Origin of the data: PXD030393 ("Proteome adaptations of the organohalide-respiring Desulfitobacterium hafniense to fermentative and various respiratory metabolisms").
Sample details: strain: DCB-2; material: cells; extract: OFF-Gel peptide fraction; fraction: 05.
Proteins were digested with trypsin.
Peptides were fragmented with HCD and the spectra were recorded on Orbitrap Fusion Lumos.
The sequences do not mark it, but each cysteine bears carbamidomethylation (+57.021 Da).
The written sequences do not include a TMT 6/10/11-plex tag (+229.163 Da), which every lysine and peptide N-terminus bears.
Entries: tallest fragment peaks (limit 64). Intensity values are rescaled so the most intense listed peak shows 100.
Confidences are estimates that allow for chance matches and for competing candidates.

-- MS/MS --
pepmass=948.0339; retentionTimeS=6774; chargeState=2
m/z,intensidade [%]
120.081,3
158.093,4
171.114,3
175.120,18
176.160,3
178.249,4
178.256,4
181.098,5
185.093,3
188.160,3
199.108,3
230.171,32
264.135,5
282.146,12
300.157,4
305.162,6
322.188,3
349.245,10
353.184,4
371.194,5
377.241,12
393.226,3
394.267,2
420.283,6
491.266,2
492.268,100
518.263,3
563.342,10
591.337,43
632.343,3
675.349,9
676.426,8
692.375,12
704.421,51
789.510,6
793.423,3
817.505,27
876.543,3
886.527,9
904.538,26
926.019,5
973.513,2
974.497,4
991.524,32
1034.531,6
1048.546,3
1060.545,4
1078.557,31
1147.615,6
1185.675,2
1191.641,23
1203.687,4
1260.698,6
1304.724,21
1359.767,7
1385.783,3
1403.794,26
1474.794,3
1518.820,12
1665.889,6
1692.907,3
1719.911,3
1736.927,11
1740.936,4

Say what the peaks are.
175.120	y1
322.188	y2
393.226	y3
692.375	y6
793.423	y7
991.524	y9
1078.557	y10
1191.641	y11
1304.724	y12
1403.794	y13
1518.820	y14
377.241	b1
492.268	b2
591.337	b3
704.421	b4
817.505	b5
904.538	b6
1203.687	b9
158.093	y1-NH3
305.162	y2-NH3
675.349	y6-NH3
973.513	y9-H2O
974.497	y9-NH3
1060.545	y10-H2O
1385.783	y13-H2O
886.527	b6-H2O
1185.675	b9-H2O
349.245	a1
563.342	a3
676.426	a4
789.510	a5
876.543	a6
171.114	internal PT-CO
181.098	internal PT-H2O
185.093	internal SP
199.108	internal PT
282.146	internal PTT-H2O
300.157	internal PTT
371.194	internal PTTA
518.263	internal PTTAF
120.081	imm. F
230.171	cleaved tag

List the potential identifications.
FDVLLSPTTPTTAFR
Estimated confidence: 99%
Close rivals: none in contention